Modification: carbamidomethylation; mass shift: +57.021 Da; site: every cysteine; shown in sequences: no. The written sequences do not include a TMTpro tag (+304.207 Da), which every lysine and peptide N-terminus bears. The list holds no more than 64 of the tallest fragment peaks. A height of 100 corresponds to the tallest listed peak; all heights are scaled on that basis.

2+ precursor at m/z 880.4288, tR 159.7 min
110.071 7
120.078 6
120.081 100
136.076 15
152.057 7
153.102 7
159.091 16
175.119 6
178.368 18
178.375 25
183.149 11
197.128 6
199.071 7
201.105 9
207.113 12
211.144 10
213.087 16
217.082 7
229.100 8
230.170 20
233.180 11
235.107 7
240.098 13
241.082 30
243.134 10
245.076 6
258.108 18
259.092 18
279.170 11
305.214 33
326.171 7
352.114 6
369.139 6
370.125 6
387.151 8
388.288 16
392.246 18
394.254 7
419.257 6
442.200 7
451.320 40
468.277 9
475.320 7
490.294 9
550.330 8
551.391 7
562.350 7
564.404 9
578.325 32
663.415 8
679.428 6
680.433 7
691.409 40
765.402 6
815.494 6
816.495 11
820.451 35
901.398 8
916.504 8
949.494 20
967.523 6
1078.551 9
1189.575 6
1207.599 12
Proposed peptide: SWIEEQEMGSFL (99%)
Error: -1.6 ppm
Cleavages seen: 6 of 11
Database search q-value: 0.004
Organism: Mus musculus
Stretches of unproven order: Q6-S10, F11-L12
Interpreted peaks:
110.071 7 ?
120.078 6 ?
120.081 100 imm(F)
136.076 15 ?
152.057 7 ?
153.102 7 ?
159.091 16 imm(W)
175.119 6 ?
178.368 18 ?
178.375 25 ?
183.149 11 ?
197.128 6 ?
199.071 7 ?
201.105 9 ?
207.113 12 ?
211.144 10 ?
213.087 16 ?
217.082 7 ?
229.100 8 ?
230.170 20 ?
233.180 11 ?
235.107 7 ?
240.098 13 ?
241.082 30 ?
243.134 10 ?
245.076 6 ?
258.108 18 ?
259.092 18 ?
279.170 11 y2+
305.214 33 whole tag
326.171 7 ?
352.114 6 ?
369.139 6 int. EEQ-H2O
370.125 6 ?
387.151 8 int. EEQ
388.288 16 ?
392.246 18 b1+
394.254 7 ?
419.257 6 ?
442.200 7 ?
451.320 40 ?
468.277 9 ?
475.320 7 ?
490.294 9 ?
550.330 8 a2+
551.391 7 ?
562.350 7 ?
564.404 9 ?
578.325 32 b2+
663.415 8 a3+
679.428 6 ?
680.433 7 ?
691.409 40 b3+
765.402 6 ?
815.494 6 ?
816.495 11 ?
820.451 35 b4+
901.398 8 ?
916.504 8 ?
949.494 20 b5+
967.523 6 ?
1078.551 9 ?
1189.575 6 b7-NH3+
1207.599 12 ?

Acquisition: The sample analysed here came from Mus musculus. Conditions of this sample: material: pancreas tissue; extract: phosphopeptide enrichment (Fe-NTA). Protease used: trypsin. How were the spectra acquired? On Orbitrap Fusion Lumos, using HCD.